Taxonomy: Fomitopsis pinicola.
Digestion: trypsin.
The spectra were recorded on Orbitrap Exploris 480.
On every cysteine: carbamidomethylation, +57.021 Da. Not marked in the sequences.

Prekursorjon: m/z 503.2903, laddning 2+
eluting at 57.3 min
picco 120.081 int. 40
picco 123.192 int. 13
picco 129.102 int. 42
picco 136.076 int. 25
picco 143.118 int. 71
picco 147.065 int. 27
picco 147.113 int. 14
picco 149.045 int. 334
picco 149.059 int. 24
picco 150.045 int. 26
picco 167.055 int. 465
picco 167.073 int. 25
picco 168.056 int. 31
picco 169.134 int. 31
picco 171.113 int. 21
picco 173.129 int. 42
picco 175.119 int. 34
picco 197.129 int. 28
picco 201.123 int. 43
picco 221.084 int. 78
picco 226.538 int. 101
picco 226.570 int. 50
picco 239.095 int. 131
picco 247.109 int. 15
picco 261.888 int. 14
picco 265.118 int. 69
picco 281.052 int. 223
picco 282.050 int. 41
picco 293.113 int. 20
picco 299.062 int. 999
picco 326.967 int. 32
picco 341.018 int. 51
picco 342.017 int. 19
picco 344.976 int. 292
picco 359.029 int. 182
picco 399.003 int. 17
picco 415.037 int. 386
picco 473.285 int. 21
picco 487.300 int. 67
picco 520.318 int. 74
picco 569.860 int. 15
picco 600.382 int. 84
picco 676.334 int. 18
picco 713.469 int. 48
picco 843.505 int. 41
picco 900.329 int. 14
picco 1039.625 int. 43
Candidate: EYLLAQIR [very likely, 85%]
Modified residues: none | Mass error: +0.6 ppm | Bonds covered: 4 of 7 | Observed mass: 1004.566 Da
Assignments:
175.119  y1
487.300  y4
600.382  y5
713.469  y6
293.113  b2
265.118  a2
136.076  imm(Y)